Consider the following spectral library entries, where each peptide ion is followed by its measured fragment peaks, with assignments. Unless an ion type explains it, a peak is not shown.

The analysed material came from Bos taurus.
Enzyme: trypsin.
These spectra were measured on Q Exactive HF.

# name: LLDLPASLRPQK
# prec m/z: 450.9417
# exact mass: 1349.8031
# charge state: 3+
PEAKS
129.103/19 [y1-H2O]
147.114/14 [y1]
199.181/46 [a2]
227.175/12 [b2]
342.204/14 [b3]
448.770/100 [y8^2]
562.826/11 [y10^2]
799.472/23 [y7]
896.534/26 [y8]
Reliability: 99%

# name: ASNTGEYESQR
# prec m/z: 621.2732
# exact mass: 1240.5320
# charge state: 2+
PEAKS
87.055/60 [imm(N)]
175.119/37 [y1]
390.208/55 [y3]
682.316/79 [y5]
811.361/47 [y6]
868.375/100 [y7]
969.421/38 [y8]
Reliability: 99%

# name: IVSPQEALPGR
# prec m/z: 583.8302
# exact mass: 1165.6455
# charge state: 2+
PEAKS
84.044/15 [imm(E-H2O)]
86.097/100 [imm(L/I)]
101.071/15 [imm(Q)]
175.118/16 [y1]
185.164/60 [a2]
213.160/51 [b2]
226.118/29 [internal-PQ]
329.191/38 [y3]
376.705/13 [y7-H2O^2]
425.724/24 [y8-NH3^2]
434.236/89 [y8^2]
442.278/13 [y4]
477.750/25 [y9^2]
513.311/30 [y5]
642.358/41 [y6]
770.408/17 [y7]
867.464/32 [y8]
954.494/38 [y9]
Reliability: 99%